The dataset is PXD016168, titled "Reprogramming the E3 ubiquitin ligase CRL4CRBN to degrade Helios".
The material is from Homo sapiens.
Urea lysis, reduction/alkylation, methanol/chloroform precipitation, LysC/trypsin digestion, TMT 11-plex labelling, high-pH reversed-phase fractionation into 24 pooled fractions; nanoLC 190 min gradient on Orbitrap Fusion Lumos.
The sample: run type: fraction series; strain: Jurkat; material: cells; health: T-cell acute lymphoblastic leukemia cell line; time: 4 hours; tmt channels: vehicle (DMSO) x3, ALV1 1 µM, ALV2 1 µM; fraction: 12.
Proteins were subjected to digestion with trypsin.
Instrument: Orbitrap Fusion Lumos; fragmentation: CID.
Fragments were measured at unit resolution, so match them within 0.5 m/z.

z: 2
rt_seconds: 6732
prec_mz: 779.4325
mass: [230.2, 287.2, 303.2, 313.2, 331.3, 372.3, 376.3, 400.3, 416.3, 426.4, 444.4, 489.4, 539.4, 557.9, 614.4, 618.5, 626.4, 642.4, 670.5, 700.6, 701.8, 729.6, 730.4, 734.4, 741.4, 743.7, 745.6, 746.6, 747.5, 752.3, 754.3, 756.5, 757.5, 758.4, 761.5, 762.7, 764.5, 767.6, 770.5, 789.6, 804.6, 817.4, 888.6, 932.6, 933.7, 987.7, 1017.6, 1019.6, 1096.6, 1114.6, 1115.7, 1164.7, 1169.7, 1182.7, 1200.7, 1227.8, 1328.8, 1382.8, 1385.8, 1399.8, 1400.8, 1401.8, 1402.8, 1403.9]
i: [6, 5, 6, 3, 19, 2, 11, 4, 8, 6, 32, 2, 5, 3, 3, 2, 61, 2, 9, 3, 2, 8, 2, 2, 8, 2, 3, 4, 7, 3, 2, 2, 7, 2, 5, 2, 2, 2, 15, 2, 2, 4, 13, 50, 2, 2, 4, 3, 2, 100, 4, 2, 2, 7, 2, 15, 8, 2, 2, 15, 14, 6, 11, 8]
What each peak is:
| m/z | ion |
|---|---|
| 376.3 | y1 +K(tmt) |
| 539.4 | y2 +Y |
| 626.4 | y3 +S |
| 741.4 | y4 +D |
| 888.6 | y5 +F |
| 1017.6 | y6 +E |
| 1114.6 | y7 +P |
| 557.9 | y7 2+ |
| 1227.8 | y8 +L |
| 614.4 | y8 2+ |
| 331.3 | b1 +(tmt)-T |
| 444.4 | b2 +L |
| 670.5 | b4 +PE |
| 817.4 | b5 +F |
| 932.6 | b6 +D |
| 1019.6 | b7 +S |
| 1182.7 | b8 +Y |
| 1096.6 | y7-H2O |
| 426.4 | b2-H2O |
| 1164.7 | b8-H2O |
| 303.2 | a1 |
| 416.3 | a2 |
| 770.5 | prec-H2O 2+ |
| 933.7 | b6 isotope |
| 1115.7 | y7 isotope |
Call: (tmt)-TLPEFDSYK(tmt)
Conf.: secure
Alternative assignments: none found
Mods: a TMT 6/10/11-plex tag on the N-terminus and a TMT 6/10/11-plex tag on K9 | Elemental formula: C67[13C]8H114N12[15N]2O21 | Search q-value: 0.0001 | Protein's organism: Homo sapiens | Order not fixed by the main ion series: none